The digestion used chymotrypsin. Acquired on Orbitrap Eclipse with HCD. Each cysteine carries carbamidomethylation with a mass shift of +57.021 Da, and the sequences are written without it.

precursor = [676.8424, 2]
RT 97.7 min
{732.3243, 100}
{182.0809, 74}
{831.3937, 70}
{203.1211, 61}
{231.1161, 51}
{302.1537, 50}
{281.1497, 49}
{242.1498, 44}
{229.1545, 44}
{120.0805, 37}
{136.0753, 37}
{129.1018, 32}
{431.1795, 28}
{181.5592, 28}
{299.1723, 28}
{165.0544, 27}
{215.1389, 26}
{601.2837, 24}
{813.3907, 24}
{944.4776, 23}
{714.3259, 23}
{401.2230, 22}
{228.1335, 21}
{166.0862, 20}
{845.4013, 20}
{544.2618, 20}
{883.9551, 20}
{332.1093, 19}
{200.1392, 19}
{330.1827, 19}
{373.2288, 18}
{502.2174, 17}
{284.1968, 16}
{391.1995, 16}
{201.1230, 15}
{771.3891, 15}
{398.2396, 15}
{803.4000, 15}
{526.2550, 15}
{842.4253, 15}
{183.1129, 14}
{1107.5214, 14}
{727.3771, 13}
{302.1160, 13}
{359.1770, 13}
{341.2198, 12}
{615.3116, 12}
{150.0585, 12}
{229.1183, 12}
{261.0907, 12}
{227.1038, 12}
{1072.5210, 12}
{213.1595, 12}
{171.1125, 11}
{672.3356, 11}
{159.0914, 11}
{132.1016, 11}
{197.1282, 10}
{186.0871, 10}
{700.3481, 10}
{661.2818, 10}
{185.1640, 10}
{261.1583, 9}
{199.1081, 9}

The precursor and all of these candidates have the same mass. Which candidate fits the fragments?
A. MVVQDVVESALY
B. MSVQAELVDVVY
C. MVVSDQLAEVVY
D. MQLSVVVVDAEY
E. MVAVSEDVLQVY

It is E, MVAVSEDVLQVY. A count of matched b and y ions gives 4 for A, 3 for B, 5 for C, 1 for D and 8 for E.

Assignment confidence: secure, 99%
Peak labels:
| m/z | ion |
|---|---|
| 182.08 | y1 |
| 281.15 | y2 |
| 231.12 | b2 |
| 302.15 | b3 |
| 401.22 | b4 |
| 732.32 | b7 |
| 831.39 | b8 |
| 944.48 | b9 |
| 391.20 | y3-H2O |
| 203.12 | a2 |
| 373.23 | a4 |
| 803.40 | a8 |
| 332.11 | int. SED |
| 341.22 | int. VLQ |
| 431.18 | int. VSED |
| 136.08 | immonium Y |